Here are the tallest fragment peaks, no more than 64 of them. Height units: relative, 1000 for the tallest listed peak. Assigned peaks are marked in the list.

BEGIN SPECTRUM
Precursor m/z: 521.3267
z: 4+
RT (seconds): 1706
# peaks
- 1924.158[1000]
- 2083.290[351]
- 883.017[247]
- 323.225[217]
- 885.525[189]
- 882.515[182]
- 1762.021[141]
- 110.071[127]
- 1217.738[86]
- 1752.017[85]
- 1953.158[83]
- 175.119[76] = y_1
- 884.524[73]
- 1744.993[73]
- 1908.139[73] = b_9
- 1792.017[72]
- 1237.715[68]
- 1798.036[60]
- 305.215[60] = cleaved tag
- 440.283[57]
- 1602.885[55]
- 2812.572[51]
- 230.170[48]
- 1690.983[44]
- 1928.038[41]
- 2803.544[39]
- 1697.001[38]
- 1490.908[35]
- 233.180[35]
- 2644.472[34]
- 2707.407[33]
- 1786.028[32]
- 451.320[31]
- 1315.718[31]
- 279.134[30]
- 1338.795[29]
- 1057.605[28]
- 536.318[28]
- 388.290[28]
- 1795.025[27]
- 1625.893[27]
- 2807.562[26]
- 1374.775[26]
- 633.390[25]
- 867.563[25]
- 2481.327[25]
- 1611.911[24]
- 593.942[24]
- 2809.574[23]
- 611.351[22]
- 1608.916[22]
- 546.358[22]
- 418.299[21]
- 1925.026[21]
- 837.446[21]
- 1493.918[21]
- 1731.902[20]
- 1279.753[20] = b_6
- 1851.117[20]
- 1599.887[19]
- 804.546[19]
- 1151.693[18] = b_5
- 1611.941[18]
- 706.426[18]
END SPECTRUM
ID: (+304.21)-EK(+304.21)PSTQPVK(+304.21)R
Conf.: 90%
Modifications: a TMTpro tag on the N-terminus, a TMTpro tag on K2 and a TMTpro tag on K9
Chemical formula: C74[13C]21H163N19[15N]6O25
Bonds covered: 3 of 9
From protein: Dystrophin (Dmd, P11530)
Protein positions: 2384-2393
Organism: Rattus norvegicus
Order taken from the database: E1-T5, P7-K9

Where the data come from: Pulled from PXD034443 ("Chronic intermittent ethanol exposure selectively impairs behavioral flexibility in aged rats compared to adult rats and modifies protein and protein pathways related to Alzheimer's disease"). Sample species: Rattus norvegicus. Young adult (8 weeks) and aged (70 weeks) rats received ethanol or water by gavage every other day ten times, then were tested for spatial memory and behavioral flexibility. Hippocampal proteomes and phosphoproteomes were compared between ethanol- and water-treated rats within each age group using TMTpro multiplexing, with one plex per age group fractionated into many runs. The sample: material: hippocampus; time: aged (70 weeks old at start); tmt mix: ethanol gavage and water gavage rats; fraction: 12. Enzyme used for proteolysis: trypsin. The measurements were made on Q Exactive HF.